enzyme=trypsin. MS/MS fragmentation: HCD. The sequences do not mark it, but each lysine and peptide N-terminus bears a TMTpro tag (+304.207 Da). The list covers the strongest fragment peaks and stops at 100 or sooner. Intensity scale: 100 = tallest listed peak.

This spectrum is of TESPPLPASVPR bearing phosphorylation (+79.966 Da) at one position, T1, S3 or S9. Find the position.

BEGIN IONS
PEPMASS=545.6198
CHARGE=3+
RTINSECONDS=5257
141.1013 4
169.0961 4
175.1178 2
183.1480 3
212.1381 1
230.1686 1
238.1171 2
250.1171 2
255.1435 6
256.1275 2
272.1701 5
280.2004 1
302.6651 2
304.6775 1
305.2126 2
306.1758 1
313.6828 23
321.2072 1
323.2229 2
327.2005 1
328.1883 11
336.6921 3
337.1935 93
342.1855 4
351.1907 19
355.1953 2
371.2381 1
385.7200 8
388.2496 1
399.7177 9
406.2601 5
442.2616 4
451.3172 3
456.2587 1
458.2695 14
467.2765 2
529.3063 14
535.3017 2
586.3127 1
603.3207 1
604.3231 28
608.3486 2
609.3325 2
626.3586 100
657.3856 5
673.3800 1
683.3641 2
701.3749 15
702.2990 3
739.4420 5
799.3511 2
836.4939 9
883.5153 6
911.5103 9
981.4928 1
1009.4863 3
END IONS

The modification resides on S3; written in full, TES[Phospho]PPLPASVPR. The ion evidence from b1 at 406.2601 and b2 at 535.3017 matches a modified S3 and not a modification on T1. S3 fits y6++ at 313.6828, y5 at 529.3063 and y6 at 626.3586; the alternative, S9, fails to.

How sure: confident, 99%
What each peak is: 141.1013 = internal-PA-CO, 169.0961 = internal-PA, 175.1178 = y1, 238.1171 = internal-PAS-H2O, 255.1435 = y2-NH3, 256.1275 = internal-PAS, 272.1701 = y2, 304.6775 = y6-H2O++, 305.2126 = intact tag, 313.6828 = y6++, 355.1953 = internal-PASV, 371.2381 = y3, 406.2601 = b1, 458.2695 = y4, 467.2765 = y9++, 529.3063 = y5, 535.3017 = b2, 604.3231 = b3-H3PO4, 608.3486 = y6-H2O, 609.3325 = y6-NH3, 626.3586 = y6, 701.3749 = b4-H3PO4, 702.2990 = b3, 739.4420 = y7, 799.3511 = b4, 836.4939 = y8, 911.5103 = b6-H3PO4, 981.4928 = a6, 1009.4863 = b6